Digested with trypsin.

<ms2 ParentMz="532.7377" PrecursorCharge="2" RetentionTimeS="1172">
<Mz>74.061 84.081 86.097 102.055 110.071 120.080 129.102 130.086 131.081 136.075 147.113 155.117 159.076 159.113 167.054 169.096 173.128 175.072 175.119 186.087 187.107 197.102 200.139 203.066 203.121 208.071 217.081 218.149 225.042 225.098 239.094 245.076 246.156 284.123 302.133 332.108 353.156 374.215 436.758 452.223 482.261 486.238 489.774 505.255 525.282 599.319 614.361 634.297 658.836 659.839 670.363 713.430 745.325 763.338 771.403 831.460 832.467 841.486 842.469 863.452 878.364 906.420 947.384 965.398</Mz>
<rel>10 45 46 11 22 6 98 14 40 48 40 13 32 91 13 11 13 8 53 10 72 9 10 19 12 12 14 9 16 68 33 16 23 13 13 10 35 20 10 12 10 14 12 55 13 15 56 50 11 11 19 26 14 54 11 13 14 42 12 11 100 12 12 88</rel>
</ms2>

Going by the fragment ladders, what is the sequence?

Precursor at m/z 532.7377 and 2+, hence neutral mass 1063.461 Da.

From a start of water plus a proton (19.018), the y ions read from the C-terminal end:
y1 175.119: +156.101 = R
y2 246.156: +71.037 = A
y3 374.215: +128.059 = Q
y4 505.255: +131.040 = M
y5 634.297: +129.042 = E
y6 763.338: +129.041 = E
y7 878.364: +115.026 = D
y8 965.398: +87.034 = S
Last y ion to whole peptide (MH+): 99.07 = V

b fragments, read from the N-terminus, starting with one proton (1.007):
b2 187.107: +186.100 = perhaps S + V (order unknown)
b3 302.133: +115.026 = D

The matching sequence is VSDEEMQAR, which has a calculated mass of 1063.460 Da.

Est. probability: 0.99
Ion assignments: {"imm(E)": 102.055, "a2": 159.113, "b2-H2O": 169.096, "y1": 175.119, "b2": 187.107, "y2": 246.156, "b3-H2O": 284.123, "b3": 302.133, "int. SDE": 332.108, "y3": 374.215, "y4": 505.255, "y5": 634.297, "y6-H2O": 745.325, "y6": 763.338, "y7": 878.364, "y8-H2O": 947.384, "y8": 965.398}
Likely interfering peptide: SHQVPLASAR, charge 2, m/z 533.29; its peaks: b2 225.098, b3 353.156, b4 452.223, y6 614.361, y7 713.430, y8 841.486